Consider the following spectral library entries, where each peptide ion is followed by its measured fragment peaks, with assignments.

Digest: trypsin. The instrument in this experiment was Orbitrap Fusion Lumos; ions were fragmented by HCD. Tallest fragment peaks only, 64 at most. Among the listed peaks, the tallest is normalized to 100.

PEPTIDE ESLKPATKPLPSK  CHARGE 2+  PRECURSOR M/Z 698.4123
BEGIN PEAKS
129.097  5,
129.102  55 <y1-H2O>,
131.773  2,
136.075  7,
138.055  4,
138.766  2,
147.112  5 <y1>,
148.886  2,
155.428  3,
175.119  4,
178.262  34,
189.463  3,
217.082  4 <b2>,
242.186  12 <int(LK)>,
279.704  4,
283.735  3,
301.186  6 <int(ATK)>,
306.551  3,
312.155  11 <b3-H2O>,
322.799  3,
331.197  22 <y3>,
348.118  7,
380.208  16,
495.292  3 <int(PATKP)>,
522.752  5,
533.833  12 <y10^2+>,
541.333  14 <y5>,
584.269  7,
608.377  10 <int(PATKPL)>,
634.363  5,
640.814  22,
641.315  22,
654.320  4,
660.957  4,
669.430  4 <y6>,
689.407  28 <precursor-H2O^2+>,
689.816  11,
701.364  4,
722.315  4,
770.475  7 <y7>,
841.507  4 <y8>,
873.403  5,
890.786  5,
920.544  6,
931.457  5,
938.565  100 <y9>,
959.918  4,
1065.630  13 <b10>,
1099.791  5
END PEAKS
P(correct): 99%

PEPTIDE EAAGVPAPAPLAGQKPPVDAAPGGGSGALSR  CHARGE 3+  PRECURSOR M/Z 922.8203
BEGIN PEAKS
169.096  11 <int(PA)>,
178.266  40,
201.086  7 <b2>,
226.118  9 <int(APG)>,
228.133  5 <int(AGV)>,
240.134  5 <int(APA)>,
254.113  11 <b3-H2O>,
255.133  10,
271.176  7,
272.123  4 <b3>,
282.181  6 <int(APL)>,
283.139  10 <int(APGG)>,
299.171  7 <int(AAGV)>,
311.134  20 <b4-H2O>,
326.171  8,
329.145  30 <b4>,
337.186  18 <int(PAPA)>,
357.175  10 <int(VDAA)>,
379.233  6 <int(PAPL)>,
382.207  13,
383.191  9 <int(PVDA)>,
400.218  35 <a5>,
410.200  7 <b5-H2O>,
428.212  19 <b5>,
428.284  5,
429.723  18 <y10^2+>,
450.268  7 <int(PAPLA)>,
467.261  5 <int(PLAGQ)>,
590.368  5,
595.354  22 <int(PLAGQK)>,
635.349  10,
657.861  4,
704.860  19 <y16^2+>,
725.053  4,
763.445  15,
780.420  7,
803.439  5,
804.441  7,
858.440  50 <y10>,
861.449  5 <b10>,
861.948  6,
929.475  4 <y11>,
931.533  22,
1000.514  35 <y12>,
1002.033  30 <y22^2+>,
1037.556  4 <y23^2+>,
1038.059  7 <y23^2+ M+1>,
1086.078  35 <y24^2+>,
1115.539  9 <y13>,
1121.586  5 <y25^2+>,
1122.099  10,
1143.736  4,
1145.631  6,
1161.619  8 <y26-NH3^2+>,
1170.123  100 <y26^2+>,
1311.656  8 <y15>,
1313.708  4,
1314.721  5,
1339.730  9,
1408.711  98 <y16>,
1481.795  4,
1482.812  5,
1536.809  10 <y17>,
1721.883  9 <y19>
END PEAKS
P(correct): 99%